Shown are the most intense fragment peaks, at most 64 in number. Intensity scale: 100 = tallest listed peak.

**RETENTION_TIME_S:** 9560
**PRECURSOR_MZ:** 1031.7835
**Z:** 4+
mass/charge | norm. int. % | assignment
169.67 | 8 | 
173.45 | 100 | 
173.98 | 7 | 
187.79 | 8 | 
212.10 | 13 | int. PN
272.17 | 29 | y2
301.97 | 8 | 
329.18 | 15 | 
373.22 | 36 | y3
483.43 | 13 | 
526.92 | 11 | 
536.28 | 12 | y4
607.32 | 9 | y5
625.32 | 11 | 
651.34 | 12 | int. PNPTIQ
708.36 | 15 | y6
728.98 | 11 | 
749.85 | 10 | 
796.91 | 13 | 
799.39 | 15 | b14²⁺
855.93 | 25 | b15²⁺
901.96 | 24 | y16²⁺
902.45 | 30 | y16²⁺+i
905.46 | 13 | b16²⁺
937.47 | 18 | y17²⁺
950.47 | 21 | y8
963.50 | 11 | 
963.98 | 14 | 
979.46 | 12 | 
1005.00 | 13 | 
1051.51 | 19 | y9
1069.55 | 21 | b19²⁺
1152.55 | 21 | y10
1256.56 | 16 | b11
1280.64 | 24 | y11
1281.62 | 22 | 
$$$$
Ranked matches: {"VLEDNGVEEDRVIELVSQLIAPNPTIQTTNQTAYTPR": "highly likely"}
Elemental formula: C178H291N49O63
Error: -0.6 ppm
Matched intensity: 56%
Cleavages seen: 16 of 36
Neutral mass: 4123.105 Da
Order not fixed by the main ion series: V1-R11, V12-E14, S17-L19, P22-I26, N30-Q31, P36-R37

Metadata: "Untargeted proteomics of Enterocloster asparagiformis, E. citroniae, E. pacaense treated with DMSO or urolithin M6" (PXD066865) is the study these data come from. Sample details: material: cell lysate; treatment: vehicle (DMSO); time: 4 h. The enzyme used for digestion was trypsin. For these measurements the instrument was Orbitrap Fusion.